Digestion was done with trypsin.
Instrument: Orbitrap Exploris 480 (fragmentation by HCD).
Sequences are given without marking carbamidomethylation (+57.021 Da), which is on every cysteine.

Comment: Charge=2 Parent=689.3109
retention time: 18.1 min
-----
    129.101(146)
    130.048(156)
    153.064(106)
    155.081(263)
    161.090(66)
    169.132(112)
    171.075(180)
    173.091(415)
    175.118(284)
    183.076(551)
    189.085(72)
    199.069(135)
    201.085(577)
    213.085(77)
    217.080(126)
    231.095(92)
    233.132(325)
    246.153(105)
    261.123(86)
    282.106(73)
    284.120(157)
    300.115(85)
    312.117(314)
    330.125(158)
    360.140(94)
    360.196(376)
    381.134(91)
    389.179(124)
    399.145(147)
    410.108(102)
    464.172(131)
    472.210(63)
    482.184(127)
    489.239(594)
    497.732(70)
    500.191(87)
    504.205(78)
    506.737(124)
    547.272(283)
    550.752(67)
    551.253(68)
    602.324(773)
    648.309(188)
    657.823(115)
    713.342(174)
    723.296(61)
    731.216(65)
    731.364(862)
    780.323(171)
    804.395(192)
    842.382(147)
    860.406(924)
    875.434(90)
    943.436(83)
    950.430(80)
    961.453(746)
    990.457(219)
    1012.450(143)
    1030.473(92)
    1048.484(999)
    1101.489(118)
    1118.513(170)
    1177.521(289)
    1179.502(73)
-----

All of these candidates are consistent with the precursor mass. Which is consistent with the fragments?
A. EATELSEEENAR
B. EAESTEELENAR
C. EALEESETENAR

Option B.

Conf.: 0.99
Peak identities:
- 161.090: internal ST-CO
- 171.075: internal ST-H2O
- 173.091: a2
- 175.118: y1
- 183.076: b2-H2O
- 189.085: internal ST
- 199.069: internal ES-H2O
- 201.085: b2
- 213.085: internal TE-H2O
- 217.080: internal ES
- 231.095: internal TE
- 246.153: y2
- 312.117: b3-H2O
- 330.125: b3
- 360.140: internal TEE
- 360.196: y3
- 399.145: b4-H2O
- 472.210: y4-NH3
- 489.239: y4
- 500.191: b5-H2O
- 602.324: y5
- 731.364: y6
- 860.406: y7
- 943.436: y8-H2O
- 961.453: y8
- 1030.473: y9-H2O
- 1048.484: y9
- 1177.521: y10